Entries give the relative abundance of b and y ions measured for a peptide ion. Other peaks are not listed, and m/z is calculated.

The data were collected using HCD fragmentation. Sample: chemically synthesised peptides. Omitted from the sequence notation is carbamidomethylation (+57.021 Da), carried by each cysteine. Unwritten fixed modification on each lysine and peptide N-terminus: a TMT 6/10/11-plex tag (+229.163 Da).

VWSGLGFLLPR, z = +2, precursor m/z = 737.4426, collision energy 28
x=1202.714 y=19 "b9"
x=1145.647 y=50 "y10"
x=1089.629 y=12 "b8"
x=976.545 y=11 "b7"
x=959.567 y=19 "y9"
x=872.535 y=13 "y8"
x=829.477 y=6 "b6"
x=815.514 y=3 "y7"
x=772.456 y=10 "b5"
x=702.430 y=11 "y6"
x=659.371 y=4 "b4"
x=645.408 y=3 "y5"
x=602.350 y=14 "b3"
x=515.318 y=24 "b2"
x=498.340 y=5 "y4"
x=385.256 y=6 "y3"
x=329.239 y=100 "b1"
x=272.172 y=25 "y2"
x=175.119 y=8 "y1"

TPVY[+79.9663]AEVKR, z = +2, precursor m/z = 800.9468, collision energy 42
x=1426.775 y=2 "b8"
x=1270.676 y=14 "y8"
x=1074.555 y=3 "y6"
x=970.448 y=4 "b6"
x=841.406 y=2 "b5"
x=831.525 y=7 "y5"
x=770.369 y=2 "b4"
x=760.488 y=5 "y4"
x=713.891 y=2 "b8^2"
x=635.842 y=25 "y8^2"
x=631.445 y=18 "y3"
x=537.781 y=2 "y6^2"
x=532.377 y=11 "y2"
x=527.339 y=9 "b3"
x=428.271 y=1 "b2"
x=416.266 y=2 "y5^2"
x=331.218 y=100 "b1"
x=175.119 y=38 "y1"

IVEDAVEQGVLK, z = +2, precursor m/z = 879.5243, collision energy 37
x=1415.794 y=22 "y11"
x=1382.773 y=8 "b11"
x=1316.726 y=15 "y10"
x=1269.689 y=20 "b10"
x=1187.683 y=15 "y9"
x=1170.620 y=26 "b9"
x=1113.599 y=17 "b8"
x=1072.656 y=35 "y8"
x=1001.619 y=16 "y7"
x=985.540 y=34 "b7"
x=902.551 y=35 "y6"
x=856.498 y=44 "b6"
x=773.508 y=28 "y5"
x=757.429 y=57 "b5"
x=686.392 y=100 "b4"
x=645.450 y=41 "y4"
x=588.428 y=13 "y3"
x=571.365 y=29 "b3"
x=489.360 y=54 "y2"
x=442.323 y=43 "b2"
x=376.276 y=81 "y1"
x=343.254 y=83 "b1"

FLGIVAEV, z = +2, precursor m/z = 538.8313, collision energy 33
x=959.576 y=12 "b7"
x=830.534 y=37 "b6"
x=759.497 y=66 "b5"
x=660.428 y=100 "b4"
x=547.344 y=27 "b3"
x=490.323 y=4 "b2"
x=377.239 y=3 "b1"
x=318.166 y=3 "y3"
x=247.129 y=5 "y2"
x=118.086 y=8 "y1"

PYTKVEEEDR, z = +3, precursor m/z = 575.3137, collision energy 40
x=1397.711 y=5 "y9"
x=1133.600 y=3 "y7"
x=775.411 y=27 "b9^2"
x=717.898 y=11 "b8^2"
x=699.359 y=6 "y9^2"
x=677.274 y=6 "y5"
x=653.376 y=16 "b7^2"
x=617.827 y=6 "y8^2"
x=591.334 y=6 "b3"
x=588.855 y=19 "b6^2"
x=567.304 y=6 "y7^2"
x=548.231 y=14 "y4"
x=524.334 y=11 "b5^2"
x=490.286 y=11 "b2"
x=474.800 y=23 "b4^2"
x=419.188 y=13 "y3"
x=290.146 y=43 "y2"
x=175.119 y=100 "y1"

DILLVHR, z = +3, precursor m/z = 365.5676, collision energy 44
x=571.365 y=9 "b3"
x=524.330 y=5 "y4"
x=458.281 y=34 "b2"
x=411.246 y=12 "y3"
x=345.197 y=100 "b1"
x=312.178 y=13 "y2"
x=175.119 y=30 "y1"
x=156.593 y=3 "y2^2"

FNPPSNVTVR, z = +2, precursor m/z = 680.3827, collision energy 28
x=1185.646 y=9 "b9"
x=1086.578 y=7 "b8"
x=985.530 y=21 "b7"
x=983.527 y=36 "y9"
x=886.462 y=16 "b6"
x=869.484 y=71 "y8"
x=772.419 y=19 "b5"
x=675.378 y=10 "y6"
x=588.346 y=9 "y5"
x=491.282 y=100 "b2"
x=377.239 y=57 "b1"
x=375.235 y=3 "y3"
x=274.187 y=4 "y2"
x=175.119 y=37 "y1"

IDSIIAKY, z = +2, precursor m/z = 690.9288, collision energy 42
x=1038.603 y=16 "y7"
x=923.576 y=22 "y6"
x=842.518 y=31 "b6"
x=836.544 y=7 "y5"
x=771.481 y=53 "b5"
x=723.460 y=34 "y4"
x=658.397 y=90 "b4"
x=610.376 y=59 "y3"
x=600.392 y=9 "b7^2"
x=545.313 y=97 "b3"
x=539.339 y=39 "y2"
x=458.281 y=100 "b2"
x=343.254 y=29 "b1"

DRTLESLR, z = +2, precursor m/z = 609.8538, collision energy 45
x=931.505 y=5 "b6"
x=874.510 y=2 "y7"
x=844.473 y=11 "b5"
x=718.409 y=17 "y6"
x=715.430 y=3 "b4"
x=617.362 y=10 "y5"
x=602.346 y=2 "b3"
x=522.798 y=3 "b7^2"
x=504.278 y=7 "y4"
x=501.298 y=7 "b2"
x=466.256 y=6 "b6^2"
x=437.759 y=11 "y7^2"
x=422.740 y=11 "b5^2"
x=375.235 y=28 "y3"
x=345.197 y=20 "b1"
x=288.203 y=7 "y2"
x=175.119 y=100 "y1"